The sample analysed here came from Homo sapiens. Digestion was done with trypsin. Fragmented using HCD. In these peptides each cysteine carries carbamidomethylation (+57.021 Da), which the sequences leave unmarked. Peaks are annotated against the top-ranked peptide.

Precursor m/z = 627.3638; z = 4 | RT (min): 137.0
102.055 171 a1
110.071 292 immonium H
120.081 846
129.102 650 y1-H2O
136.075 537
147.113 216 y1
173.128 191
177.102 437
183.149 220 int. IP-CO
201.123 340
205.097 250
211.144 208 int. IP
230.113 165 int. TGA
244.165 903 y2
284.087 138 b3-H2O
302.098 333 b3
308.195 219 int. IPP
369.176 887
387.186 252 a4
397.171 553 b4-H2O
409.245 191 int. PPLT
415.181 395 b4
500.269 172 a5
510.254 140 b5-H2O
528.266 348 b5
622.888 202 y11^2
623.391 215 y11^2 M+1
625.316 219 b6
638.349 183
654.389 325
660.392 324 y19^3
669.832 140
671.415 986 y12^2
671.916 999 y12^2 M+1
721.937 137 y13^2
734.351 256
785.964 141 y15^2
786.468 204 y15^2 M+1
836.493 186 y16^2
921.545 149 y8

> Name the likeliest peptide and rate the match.
EGDIIPPLTGATPPLIGHLKLEPK
How sure: almost certain

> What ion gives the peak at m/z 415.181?
m/z: 415.181 | Ion: b4 | Description: the first 4 residues (EGDI), charge 1+

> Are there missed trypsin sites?
1, C-terminal to K20.